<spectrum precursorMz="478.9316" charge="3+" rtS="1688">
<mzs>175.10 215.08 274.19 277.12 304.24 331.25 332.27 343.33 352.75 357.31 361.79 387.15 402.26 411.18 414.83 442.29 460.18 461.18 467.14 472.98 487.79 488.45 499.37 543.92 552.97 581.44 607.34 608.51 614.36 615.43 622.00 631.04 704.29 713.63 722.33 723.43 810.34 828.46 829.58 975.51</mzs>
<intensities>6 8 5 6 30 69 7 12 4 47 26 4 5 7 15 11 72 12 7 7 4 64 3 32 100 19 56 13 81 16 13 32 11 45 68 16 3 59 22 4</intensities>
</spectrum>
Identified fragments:
b8^2	552.97
b4	614.36
y4	460.18
y3	331.25
y6	722.33
b7^2	488.45
b6	828.46
y5	607.34
b5^2	357.31
b8-18^2	543.92
b10^2	631.04
y5^2	304.24
y6^2	361.79
b6+i	829.58
b9^2	581.44
b4+i	615.43
y6+i	723.43
b6^2	414.83
y5+i	608.51
b10-18^2	622.00
b1	343.33
y4+i	461.18
y6-18	704.29
b2	442.29
y7^2	411.18
precursor-18^3	472.98
y1	175.10
y7-18^2	402.26
y2	274.19
y6-18^2	352.75
b7	975.51
b3	499.37
Top hit: (+229.16)-LVGDVDFEGVR, 99%
Modifications: a TMT 6/10/11-plex tag on the N-terminus
Formula: C61[13C]4H104N15[15N]O20
Mass error: +0.9 ppm
Matched intensity: 92%
From protein: Bifunctional methylenetetrahydrofolate dehydrogenase/cyclohydrolase, mitochondrial (MTHFD2, P13995)
Protein positions: 289-299
Species: Homo sapiens
Measured neutral mass: 1433.773 Da

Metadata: The sample was prepared from Homo sapiens. Conditions of this sample: material: cell line lysate. Proteolysis: trypsin. The mass spectrometer used was Orbitrap Fusion, with CID as the fragmentation method. MS2 resolution: low (0.5 m/z tolerance).